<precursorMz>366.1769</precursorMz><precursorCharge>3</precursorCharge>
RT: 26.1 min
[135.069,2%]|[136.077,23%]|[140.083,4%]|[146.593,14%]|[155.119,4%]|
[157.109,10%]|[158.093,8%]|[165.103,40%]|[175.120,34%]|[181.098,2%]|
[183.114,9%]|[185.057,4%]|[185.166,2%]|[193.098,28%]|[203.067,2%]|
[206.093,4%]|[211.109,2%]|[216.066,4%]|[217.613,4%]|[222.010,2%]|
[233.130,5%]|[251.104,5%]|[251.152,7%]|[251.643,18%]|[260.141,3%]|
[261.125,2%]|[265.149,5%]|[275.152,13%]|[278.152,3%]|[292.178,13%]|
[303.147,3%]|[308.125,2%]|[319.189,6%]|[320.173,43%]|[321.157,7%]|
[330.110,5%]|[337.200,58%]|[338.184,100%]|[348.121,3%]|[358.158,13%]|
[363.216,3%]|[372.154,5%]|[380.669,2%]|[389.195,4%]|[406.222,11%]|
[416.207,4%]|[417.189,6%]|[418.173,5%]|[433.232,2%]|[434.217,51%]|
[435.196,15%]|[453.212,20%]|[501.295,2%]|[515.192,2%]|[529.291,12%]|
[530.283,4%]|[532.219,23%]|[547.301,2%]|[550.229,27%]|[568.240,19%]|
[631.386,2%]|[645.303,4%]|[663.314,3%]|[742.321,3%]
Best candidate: RYNLD(-18.01)DYR
Probability: 50%
Alternatives: RYNLDD(-18.01)YR (prob. 35%)
The fragments leave the site open.
Fragment ions under the best match: 136.08 -> immonium Y, 157.11 -> y1-H2O, 158.09 -> y1-NH3, 175.12 -> y1, 183.11 -> int LD(-18.01)-CO, 211.11 -> int LD(-18.01), 217.61 -> b3(2+), 265.15 -> b4-H2O(2+), 292.18 -> a2, 303.15 -> b2-NH3, 320.17 -> b2, 321.16 -> y2-NH3, 338.18 -> y2, 380.67 -> y6-NH3(2+), 406.22 -> a3, 416.21 -> b3-H2O, 417.19 -> b3-NH3, 434.22 -> b3, 435.20 -> y3-H2O, 453.21 -> y3, 529.29 -> b4-H2O, 532.22 -> y4-H2O, 547.30 -> b4, 550.23 -> y4, 645.30 -> y5-H2O, 663.31 -> y5, 742.32 -> b6-NH3

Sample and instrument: Proteins were cut into peptides with trypsin. Acquisition: HCD on Orbitrap Exploris 480.